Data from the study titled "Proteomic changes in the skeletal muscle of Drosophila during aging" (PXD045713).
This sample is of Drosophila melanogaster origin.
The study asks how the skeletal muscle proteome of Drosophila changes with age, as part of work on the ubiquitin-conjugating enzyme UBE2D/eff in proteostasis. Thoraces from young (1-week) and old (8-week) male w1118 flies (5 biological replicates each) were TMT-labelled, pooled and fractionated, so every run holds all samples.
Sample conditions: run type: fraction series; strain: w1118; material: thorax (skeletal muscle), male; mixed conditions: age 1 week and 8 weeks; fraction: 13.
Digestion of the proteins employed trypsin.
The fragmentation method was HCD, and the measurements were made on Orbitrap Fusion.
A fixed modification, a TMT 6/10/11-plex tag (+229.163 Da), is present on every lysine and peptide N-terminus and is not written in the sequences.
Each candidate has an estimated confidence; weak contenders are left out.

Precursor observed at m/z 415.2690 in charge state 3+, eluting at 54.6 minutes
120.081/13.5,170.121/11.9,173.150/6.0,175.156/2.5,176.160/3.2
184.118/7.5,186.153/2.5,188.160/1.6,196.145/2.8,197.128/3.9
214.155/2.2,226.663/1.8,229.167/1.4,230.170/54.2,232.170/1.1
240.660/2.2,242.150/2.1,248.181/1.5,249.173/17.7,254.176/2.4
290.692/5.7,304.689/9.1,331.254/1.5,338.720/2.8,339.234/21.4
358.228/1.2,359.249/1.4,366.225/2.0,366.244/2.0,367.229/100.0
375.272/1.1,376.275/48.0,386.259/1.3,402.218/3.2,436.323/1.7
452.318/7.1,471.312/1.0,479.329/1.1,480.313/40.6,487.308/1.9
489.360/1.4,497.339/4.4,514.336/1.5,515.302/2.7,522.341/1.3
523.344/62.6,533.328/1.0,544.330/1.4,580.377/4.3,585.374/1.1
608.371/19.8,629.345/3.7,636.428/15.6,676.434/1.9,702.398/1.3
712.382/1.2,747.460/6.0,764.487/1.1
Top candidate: HLAGIFK - about even or HALGIFK - less likely
Peak annotations for the leading candidate: 120.081 = immonium F, 184.118 = b1^2, 230.170 = whole tag, 240.660 = b2^2, 242.150 = internal LAG, 304.689 = b4^2, 339.234 = a1, 359.249 = y1-NH3, 367.229 = b1, 376.275 = y1, 452.318 = a2, 480.313 = b2, 523.344 = y2, 580.377 = a4, 608.371 = b4, 636.428 = y3, 747.460 = y5-NH3, 764.487 = y5